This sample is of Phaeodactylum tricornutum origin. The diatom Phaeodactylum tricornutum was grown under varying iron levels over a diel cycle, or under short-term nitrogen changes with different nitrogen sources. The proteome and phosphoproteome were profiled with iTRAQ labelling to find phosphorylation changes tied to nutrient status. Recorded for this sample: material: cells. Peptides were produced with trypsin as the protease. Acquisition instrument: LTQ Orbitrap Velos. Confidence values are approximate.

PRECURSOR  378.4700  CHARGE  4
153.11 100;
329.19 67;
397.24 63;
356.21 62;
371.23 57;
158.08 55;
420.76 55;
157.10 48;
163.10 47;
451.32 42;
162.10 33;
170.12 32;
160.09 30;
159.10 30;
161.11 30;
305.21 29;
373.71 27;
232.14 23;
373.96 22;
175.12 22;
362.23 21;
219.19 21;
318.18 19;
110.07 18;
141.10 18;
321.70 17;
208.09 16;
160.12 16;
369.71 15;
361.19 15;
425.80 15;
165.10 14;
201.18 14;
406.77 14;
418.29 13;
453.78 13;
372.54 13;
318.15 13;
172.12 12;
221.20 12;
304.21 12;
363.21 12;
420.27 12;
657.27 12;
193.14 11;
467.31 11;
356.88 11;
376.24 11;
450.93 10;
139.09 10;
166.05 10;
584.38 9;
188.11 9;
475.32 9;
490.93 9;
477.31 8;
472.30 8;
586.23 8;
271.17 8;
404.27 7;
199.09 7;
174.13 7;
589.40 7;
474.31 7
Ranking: {"[iTRAQ8plex]-VHTVVLNDPGR": 0.98}
Theoretical neutral mass: 1509.8570 Da | Share of listed intensity explained: 22% | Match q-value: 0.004 | Source protein: Photosystem II CP47 reaction center protein (psbB, A0A6B9XNA4) | Protein positions: 8-18 | Protein's organism: Phaeodactylum tricornutum | Measured neutral mass: 1509.851 Da
Labelled peaks:
y1 +R 175.12
y2 +G 232.14
y3 +P 329.19
y3++ 165.10
b2++ +[iTRAQ8plex]-VH 271.17
b3++ +T 321.70
b4++ +V 371.23
b5++ +V 420.76
b6++ +L 477.31
b4-H2O++ 362.23
immonium H 110.07